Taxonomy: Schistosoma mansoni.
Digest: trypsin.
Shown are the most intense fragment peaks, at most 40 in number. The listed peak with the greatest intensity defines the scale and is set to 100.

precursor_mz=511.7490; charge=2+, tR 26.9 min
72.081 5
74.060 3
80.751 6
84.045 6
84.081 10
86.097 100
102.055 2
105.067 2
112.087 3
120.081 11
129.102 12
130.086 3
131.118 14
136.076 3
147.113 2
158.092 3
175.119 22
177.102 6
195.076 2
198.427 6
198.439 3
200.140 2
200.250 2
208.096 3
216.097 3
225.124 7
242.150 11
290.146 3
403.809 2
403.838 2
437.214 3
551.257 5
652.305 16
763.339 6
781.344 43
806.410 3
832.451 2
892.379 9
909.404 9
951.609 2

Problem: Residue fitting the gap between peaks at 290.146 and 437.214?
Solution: The spacing comes out at 147.068. That corresponds to phenylalanine (F), residue mass 147.068.

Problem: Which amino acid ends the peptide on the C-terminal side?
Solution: The residue is arginine (R).

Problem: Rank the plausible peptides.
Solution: IQETNFDR
Estimated confidence: 0.99

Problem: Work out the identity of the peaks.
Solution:
m/z 74.060: imm. T
m/z 84.045: imm. E-H2O
m/z 86.097: imm. L/I
m/z 102.055: imm. E
m/z 112.087: imm. R-NH3
m/z 120.081: imm. F
m/z 158.092: y1-NH3
m/z 175.119: y1
m/z 216.097: TN internal
m/z 225.124: b2-NH3
m/z 242.150: b2
m/z 290.146: y2
m/z 437.214: y3
m/z 551.257: y4
m/z 652.305: y5
m/z 763.339: y6-H2O
m/z 781.344: y6
m/z 892.379: y7-NH3
m/z 909.404: y7

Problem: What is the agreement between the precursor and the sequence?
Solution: Expected m/z 511.7487; deviation +0.6 ppm.

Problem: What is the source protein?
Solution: non-specific serine/threonine protein kinase (A0A5K4ELN3), residues 5736 to 5743; it is shared, with other genes numbering 1.